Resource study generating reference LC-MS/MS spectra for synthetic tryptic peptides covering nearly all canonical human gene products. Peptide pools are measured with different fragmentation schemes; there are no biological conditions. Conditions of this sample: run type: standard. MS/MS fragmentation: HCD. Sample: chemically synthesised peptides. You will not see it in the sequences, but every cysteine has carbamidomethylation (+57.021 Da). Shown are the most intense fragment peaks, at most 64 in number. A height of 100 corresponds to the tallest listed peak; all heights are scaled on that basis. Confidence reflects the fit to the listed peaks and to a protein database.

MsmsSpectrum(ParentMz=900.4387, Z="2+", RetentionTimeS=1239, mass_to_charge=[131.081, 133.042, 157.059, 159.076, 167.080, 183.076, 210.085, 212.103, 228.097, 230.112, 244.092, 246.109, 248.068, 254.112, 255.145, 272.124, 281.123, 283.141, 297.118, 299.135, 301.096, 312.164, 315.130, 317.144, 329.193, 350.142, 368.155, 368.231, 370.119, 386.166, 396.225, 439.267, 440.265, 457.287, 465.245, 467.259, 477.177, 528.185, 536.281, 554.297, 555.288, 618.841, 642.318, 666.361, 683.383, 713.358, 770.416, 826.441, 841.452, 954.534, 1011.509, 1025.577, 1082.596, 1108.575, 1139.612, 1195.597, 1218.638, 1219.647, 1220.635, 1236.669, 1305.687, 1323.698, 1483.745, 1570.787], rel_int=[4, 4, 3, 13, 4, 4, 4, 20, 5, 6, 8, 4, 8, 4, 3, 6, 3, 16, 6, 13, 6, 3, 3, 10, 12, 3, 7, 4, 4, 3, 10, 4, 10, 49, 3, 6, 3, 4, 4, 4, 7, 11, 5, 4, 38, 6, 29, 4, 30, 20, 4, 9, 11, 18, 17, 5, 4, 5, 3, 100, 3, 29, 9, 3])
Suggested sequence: ASASCSPGGALASPEPGRK
Assignment confidence: near certain
Competing matches: none found
Mods: only the fixed ones; Formula: C73H122N24O27S; Error: -0.2 ppm; Share of listed intensity explained: 75%; Stretches of unproven order: A1-S2, P14-E15, P16-K19
Matched peaks: [(457.287, "y4"), (683.383, "y6"), (770.416, "y7"), (841.452, "y8"), (954.534, "y9"), (1025.577, "y10"), (1082.596, "y11"), (1139.612, "y12"), (1236.669, "y13"), (618.841, "y13^2"), (1323.698, "y14"), (1483.745, "y15"), (1570.787, "y16"), (159.076, "b2"), (230.112, "b3"), (317.144, "b4"), (477.177, "b5"), (440.265, "y4-NH3"), (666.361, "y6-NH3"), (1219.647, "y13-NH3"), (1305.687, "y14-H2O"), (212.103, "b3-H2O"), (299.135, "b4-H2O"), (131.081, "a2"), (228.097, "int(SAS-H2O)"), (246.109, "int(SAS)"), (248.068, "int(SC)"), (283.141, "int(PGGA)"), (396.225, "int(PGGAL)"), (467.259, "int(PGGALA)"), (133.042, "immonium C(cam)")]